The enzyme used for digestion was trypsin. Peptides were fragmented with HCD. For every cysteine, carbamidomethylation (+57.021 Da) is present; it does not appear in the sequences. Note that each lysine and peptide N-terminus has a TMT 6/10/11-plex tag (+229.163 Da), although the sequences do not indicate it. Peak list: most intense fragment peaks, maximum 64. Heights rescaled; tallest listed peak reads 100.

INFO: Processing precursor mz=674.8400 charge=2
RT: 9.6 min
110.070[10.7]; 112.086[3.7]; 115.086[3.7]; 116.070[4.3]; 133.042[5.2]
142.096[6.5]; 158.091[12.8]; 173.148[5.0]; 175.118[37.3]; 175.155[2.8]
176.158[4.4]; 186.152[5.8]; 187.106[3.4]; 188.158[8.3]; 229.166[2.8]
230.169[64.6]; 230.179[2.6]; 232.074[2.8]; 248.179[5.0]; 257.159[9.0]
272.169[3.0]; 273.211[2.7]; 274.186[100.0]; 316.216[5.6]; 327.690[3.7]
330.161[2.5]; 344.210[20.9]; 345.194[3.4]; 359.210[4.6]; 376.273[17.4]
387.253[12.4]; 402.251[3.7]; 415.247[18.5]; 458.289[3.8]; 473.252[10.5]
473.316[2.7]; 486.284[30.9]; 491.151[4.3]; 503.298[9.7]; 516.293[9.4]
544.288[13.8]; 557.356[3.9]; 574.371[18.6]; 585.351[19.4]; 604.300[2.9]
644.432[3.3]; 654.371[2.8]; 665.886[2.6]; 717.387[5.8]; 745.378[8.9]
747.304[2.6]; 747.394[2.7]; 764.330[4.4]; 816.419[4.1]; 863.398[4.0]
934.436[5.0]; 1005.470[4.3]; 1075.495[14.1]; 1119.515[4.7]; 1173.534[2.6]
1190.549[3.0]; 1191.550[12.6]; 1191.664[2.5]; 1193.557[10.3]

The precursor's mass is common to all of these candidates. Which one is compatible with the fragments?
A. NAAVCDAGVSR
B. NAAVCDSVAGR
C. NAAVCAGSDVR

NAAVCAGSDVR (C).

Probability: 99%
Fragment matches:
- 175.118: y1
- 274.186: y2
- 604.300: y6
- 764.330: y7
- 863.398: y8
- 934.436: y9
- 1005.470: y10
- 344.210: b1
- 415.247: b2
- 486.284: b3
- 585.351: b4
- 745.378: b5
- 816.419: b6
- 1075.495: b9
- 158.091: y1-NH3
- 257.159: y2-NH3
- 747.304: y7-NH3
- 316.216: a1
- 387.253: a2
- 458.289: a3
- 557.356: a4
- 717.387: a5
- 232.074: int CA
- 112.086: Imm-R-NH3
- 133.042: Imm-C(cam)
- 230.169: intact tag